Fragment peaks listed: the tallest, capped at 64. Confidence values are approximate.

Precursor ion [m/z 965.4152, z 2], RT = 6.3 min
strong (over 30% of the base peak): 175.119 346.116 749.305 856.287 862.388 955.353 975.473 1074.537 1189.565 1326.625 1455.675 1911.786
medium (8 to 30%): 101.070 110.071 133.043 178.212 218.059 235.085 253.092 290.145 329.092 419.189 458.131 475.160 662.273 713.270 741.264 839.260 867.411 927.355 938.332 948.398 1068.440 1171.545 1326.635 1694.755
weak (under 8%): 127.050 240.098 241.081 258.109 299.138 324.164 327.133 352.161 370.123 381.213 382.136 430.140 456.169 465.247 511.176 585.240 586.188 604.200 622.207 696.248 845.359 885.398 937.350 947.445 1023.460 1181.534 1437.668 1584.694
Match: C[Carbamidomethyl]GQEEHDVLLSNEEDR
Assignment confidence: 0.99
Formula: C76H120N24O33S
Monoisotopic mass: 1928.8170 Da
Error: -0.6 ppm
Share of listed intensity explained: 82%
Backbone bonds with an ion: 14 of 15
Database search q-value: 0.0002
What each peak is: 101.070 [imm Q] | 110.071 [imm H] | 133.043 [a1] | 175.119 [y1] | 218.059 [b2] | 240.098 [QE-H2O internal] | 253.092 [HD internal] | 258.109 [QE internal] | 290.145 [y2] | 329.092 [b3-NH3] | 346.116 [b3] | 352.161 [HDV internal] | 382.136 [EHD internal] | 419.189 [y3] | 458.131 [b4-NH3] | 465.247 [HDVL internal] | 475.160 [b4] | 511.176 [EEHD internal] | 586.188 [b5-H2O] | 604.200 [b5] | 662.273 [y5] | 713.270 [a6] | 741.264 [b6] | 749.305 [y6] | 839.260 [b7-NH3] | 845.359 [y7-NH3] | 856.287 [b7] | 862.388 [y7] | 885.398 [y15++] | 927.355 [a8] | 937.350 [b8-H2O] | 938.332 [b8-NH3] | 955.353 [b8] | 975.473 [y8] | 1068.440 [b9] | 1074.537 [y9] | 1181.534 [b10] | 1189.565 [y10] | 1326.625 [y11] | 1437.668 [y12-H2O] | 1455.675 [y12] | 1694.755 [y14-H2O]

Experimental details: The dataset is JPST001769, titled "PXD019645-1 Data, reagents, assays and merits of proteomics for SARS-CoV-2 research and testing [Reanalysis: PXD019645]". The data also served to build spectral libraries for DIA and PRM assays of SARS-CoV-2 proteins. enzyme=trypsin. The instrument used was Orbitrap Fusion Lumos.